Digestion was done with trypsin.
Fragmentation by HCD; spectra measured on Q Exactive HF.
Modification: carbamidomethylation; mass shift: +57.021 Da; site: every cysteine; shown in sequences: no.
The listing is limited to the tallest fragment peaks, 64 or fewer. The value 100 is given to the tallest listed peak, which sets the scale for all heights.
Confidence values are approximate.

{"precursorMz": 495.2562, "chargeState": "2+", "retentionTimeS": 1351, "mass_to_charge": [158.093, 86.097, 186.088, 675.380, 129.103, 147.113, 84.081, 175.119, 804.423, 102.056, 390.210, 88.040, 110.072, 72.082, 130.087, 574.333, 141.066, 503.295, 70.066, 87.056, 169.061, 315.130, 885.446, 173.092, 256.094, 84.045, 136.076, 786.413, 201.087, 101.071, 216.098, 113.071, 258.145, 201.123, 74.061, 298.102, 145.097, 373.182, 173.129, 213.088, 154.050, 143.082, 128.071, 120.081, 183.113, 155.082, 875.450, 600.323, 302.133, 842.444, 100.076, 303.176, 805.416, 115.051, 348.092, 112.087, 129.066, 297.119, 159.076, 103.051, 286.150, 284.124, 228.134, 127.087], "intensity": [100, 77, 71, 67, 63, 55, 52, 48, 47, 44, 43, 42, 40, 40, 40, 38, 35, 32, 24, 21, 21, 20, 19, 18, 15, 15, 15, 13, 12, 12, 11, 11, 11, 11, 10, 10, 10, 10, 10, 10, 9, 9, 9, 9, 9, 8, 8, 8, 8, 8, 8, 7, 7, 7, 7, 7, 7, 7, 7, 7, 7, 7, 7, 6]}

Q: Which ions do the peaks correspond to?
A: 84.045 Imm-E-H2O | 84.081 Imm-K-NH3 | 87.056 a1 | 88.040 Imm-D | 102.056 Imm-E | 112.087 Imm-R-NH3 | 129.103 y1-H2O | 130.087 y1-NH3 | 147.113 y1 | 158.093 a2 | 169.061 b2-NH3 | 186.088 b2 | 258.145 y2-H2O | 297.119 b3-H2O | 298.102 b3-NH3 | 315.130 b3 | 675.380 y5 | 786.413 y6-H2O | 804.423 y6

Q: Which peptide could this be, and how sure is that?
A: NAEKDREK [98%]

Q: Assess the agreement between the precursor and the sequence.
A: The mass error is +4.1 ppm, as the calculated m/z is 495.2542.

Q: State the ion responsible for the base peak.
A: m/z 158.093 is assigned as a2, that is, the first 2 residues (NA), charge 1+, minus CO.

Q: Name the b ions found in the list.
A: b2 and b3.

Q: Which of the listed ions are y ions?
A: y1, y5 and y6.